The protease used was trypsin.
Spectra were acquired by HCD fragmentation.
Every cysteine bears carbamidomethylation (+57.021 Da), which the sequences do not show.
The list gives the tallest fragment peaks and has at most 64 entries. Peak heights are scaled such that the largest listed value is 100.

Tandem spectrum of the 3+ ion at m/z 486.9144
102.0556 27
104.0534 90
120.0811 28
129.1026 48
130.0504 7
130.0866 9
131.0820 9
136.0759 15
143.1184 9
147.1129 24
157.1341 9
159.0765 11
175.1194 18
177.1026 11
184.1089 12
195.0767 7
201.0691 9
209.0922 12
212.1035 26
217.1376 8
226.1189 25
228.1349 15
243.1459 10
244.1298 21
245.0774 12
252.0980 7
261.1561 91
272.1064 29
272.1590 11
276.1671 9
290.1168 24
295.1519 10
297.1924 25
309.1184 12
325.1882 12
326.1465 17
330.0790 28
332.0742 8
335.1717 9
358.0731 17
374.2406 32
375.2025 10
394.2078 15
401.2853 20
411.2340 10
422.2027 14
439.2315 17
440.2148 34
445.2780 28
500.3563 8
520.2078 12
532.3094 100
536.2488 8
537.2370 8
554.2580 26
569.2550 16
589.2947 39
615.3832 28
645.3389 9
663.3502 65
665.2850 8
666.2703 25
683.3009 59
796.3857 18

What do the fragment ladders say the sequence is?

The precursor m/z of 486.9144 at charge 3+ translates to a neutral mass of 1457.721 Da.

y series, reading in from the C-terminus, initial value water plus a proton (19.018):
y1 147.1129: +128.0951 = K
y2 261.1561: +114.0432 = N
y3 374.2406: +113.0845 = L/I
y4 445.2780: +71.0374 = A
y5 532.3094: +87.0314 = S
y6 663.3502: +131.0408 = M
Final y -> MH+: 795.38 = a gap, left open

b series (read from the N-terminus; start 1.007, a proton):
b2 212.1035: +211.0962 = a gap, perhaps N + P
b ion 326.1465: +114.0430 = a mass that would fit N, or G + G
b ion 439.2315: +113.0850 = L/I
b ion 554.2580: +115.0265 = D
b ion 683.3009: +129.0429 = E
b ion 796.3857: +113.0848 = L/I

Combined: <211.0962><114.0430>LDELMSALNK. These steps give only the mass of each gap. Leu and Ile weigh the same, so both are written L.

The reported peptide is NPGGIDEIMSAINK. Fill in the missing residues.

- NP: calculated 211.096, observed 211.0962
- GG: calculated 114.043, observed 114.0430
The whole peptide comes to 1457.718 Da, against 1457.721 measured.

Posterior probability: 0.99
Peak labels: 147.11 y1, 261.16 y2, 131.08 y2^2, 374.24 y3, 445.28 y4, 532.31 y5, 663.35 y6, 212.10 b2, 326.15 b4, 439.23 b5, 554.26 b6, 683.30 b7, 796.39 b8, 129.10 y1-H2O, 130.09 y1-NH3, 243.15 y2-H2O, 244.13 y2-NH3, 645.34 y6-H2O, 195.08 b2-NH3, 252.10 b3-NH3, 309.12 b4-NH3, 422.20 b5-NH3, 536.25 b6-H2O, 537.24 b6-NH3, 665.29 b7-H2O, 666.27 b7-NH3, 184.11 a2, 411.23 a5, 159.08 SA internal, 228.13 IN internal, 245.08 DE internal, 272.11 MSA-H2O internal, 272.16 SAI internal, 290.12 MSA internal, 325.19 PGGI internal, 440.21 PGGID internal, 569.26 PGGIDE internal, 102.06 immonium E, 104.05 immonium M